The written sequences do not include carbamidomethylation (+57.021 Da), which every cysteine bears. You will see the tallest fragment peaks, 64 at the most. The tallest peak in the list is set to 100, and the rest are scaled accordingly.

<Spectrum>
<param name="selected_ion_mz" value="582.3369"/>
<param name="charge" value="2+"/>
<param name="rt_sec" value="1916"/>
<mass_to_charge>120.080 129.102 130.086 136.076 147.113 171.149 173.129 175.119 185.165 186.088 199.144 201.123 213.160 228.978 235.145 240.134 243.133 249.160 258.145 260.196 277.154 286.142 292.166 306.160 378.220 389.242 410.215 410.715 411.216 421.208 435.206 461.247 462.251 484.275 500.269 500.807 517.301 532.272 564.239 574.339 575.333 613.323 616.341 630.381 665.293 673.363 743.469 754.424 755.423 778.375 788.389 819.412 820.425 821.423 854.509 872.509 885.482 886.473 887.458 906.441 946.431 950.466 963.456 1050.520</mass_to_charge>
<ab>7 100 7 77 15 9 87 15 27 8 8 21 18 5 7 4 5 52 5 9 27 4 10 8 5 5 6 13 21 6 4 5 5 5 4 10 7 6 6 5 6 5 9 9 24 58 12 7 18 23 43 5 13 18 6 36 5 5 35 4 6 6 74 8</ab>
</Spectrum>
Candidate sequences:
1. YKELIQELK - confident, 99%
Theoretical neutral mass: 1162.6598 Da | Error: -0.5 ppm | Intensity explained: 33% | Precursor neutral mass: 1162.659 Da | Residues the ladder does not order: none
Identified fragments:
y1-H2O+	129.102
y1-NH3+	130.086
immonium Y	136.076
y1+	147.113
y2+	260.196
b2+	292.166
y3+	389.242
b3+	421.208
internal ELIQ	484.275
y4-NH3+	500.269
y8++	500.807
y4+	517.301
y5+	630.381
y6+	743.469
y7-H2O+	854.509
y7+	872.509
b7-H2O+	886.473
b7-NH3+	887.458

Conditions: Proteolytic enzyme: trypsin. MS/MS on Orbitrap Exploris 480, fragmentation by HCD.